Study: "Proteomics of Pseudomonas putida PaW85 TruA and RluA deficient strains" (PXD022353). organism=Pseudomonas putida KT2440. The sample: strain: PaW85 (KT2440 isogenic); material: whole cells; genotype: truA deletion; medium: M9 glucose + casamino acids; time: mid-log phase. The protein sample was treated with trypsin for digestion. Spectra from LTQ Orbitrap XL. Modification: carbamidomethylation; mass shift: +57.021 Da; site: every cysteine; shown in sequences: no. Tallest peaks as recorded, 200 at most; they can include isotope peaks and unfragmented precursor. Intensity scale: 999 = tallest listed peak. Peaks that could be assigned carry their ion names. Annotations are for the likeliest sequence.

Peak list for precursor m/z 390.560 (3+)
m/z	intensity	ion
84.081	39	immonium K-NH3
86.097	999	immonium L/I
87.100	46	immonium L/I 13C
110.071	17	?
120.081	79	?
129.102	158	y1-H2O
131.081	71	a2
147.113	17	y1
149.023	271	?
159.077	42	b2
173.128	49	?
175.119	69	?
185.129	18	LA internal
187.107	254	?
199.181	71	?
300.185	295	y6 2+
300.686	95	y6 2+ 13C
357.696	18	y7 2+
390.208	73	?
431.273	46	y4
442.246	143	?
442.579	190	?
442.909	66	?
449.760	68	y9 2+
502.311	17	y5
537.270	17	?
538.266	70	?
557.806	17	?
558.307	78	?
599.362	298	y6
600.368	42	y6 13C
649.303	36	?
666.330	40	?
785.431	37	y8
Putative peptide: ASILADPAGARK [very high, 99%]
Mods: none | Explained intensity: 60% | Bonds covered: 8 of 11 | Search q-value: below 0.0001 | Organism: Pseudomonas putida | Neutral mass: 1168.658 Da | Order not fixed by the main ion series: A1-S2, G9-R11